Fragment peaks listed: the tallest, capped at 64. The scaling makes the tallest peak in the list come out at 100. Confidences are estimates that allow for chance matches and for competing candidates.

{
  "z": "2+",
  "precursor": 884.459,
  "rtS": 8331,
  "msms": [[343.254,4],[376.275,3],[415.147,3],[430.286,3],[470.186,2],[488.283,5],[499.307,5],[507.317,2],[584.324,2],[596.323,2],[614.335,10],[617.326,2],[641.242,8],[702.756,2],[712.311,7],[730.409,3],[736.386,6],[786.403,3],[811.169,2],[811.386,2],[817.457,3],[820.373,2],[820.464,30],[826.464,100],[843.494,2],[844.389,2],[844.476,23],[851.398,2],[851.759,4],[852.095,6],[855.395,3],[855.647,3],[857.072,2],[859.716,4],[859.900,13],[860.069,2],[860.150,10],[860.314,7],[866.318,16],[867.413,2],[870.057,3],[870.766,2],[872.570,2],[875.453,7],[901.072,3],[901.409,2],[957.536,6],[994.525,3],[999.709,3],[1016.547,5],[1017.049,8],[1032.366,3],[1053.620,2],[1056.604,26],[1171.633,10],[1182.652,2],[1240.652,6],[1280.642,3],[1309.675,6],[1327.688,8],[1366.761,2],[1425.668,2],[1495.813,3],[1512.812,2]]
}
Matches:
#1 [TMT6plex]-LSS[Phospho]DVNILELAER	98%
Modifications: a TMT 6/10/11-plex tag on the N-terminus and phosphorylation on S3
Molecular formula: C70[13C]4H128N18[15N]O28P
Share of listed intensity explained: 50%
Source protein: Vesicle-fusing ATPase (PF3D7_0303000, O77313)
Location: 455-467
Measured neutral mass: 1766.903 Da
Stretches of unproven order: L10-R13
Marked peaks:
488.283 → y4
617.326 → y5
730.409 → y6
843.494 → y7
957.536 → y8
1056.604 → y9
1171.633 → y10
1425.668 → y12
343.254 → b1
430.286 → b2
712.311 → b4
811.386 → b5
1280.642 → b9
826.464 → y7-NH3
1240.652 → y11-H3PO4
1327.688 → y12-H3PO4
499.307 → b3-H3PO4
614.335 → b4-H3PO4
1053.620 → b8-H3PO4
1182.652 → b9-H3PO4
1495.813 → b12-H3PO4
875.453 → parent-H2O 2+

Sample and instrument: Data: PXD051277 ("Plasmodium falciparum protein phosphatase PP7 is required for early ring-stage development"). The sample material stems from Plasmodium falciparum 3D7. Conditions of this sample: strain: 3D7 DiCre PP7-HA:loxP; material: schizonts (saponin-lysed parasite pellet); medium: RPMI 1640 with Albumax II in human erythrocytes; extract: SMOAC phosphopeptide enrichment, basic reversed-phase fractionation; tmt channels: vehicle (DMSO) vs rapamycin-induced PP7 disruption, 5 each; fraction: fraction 4. The peptides result from digestion with trypsin. Run on Orbitrap Eclipse, fragmented with CID.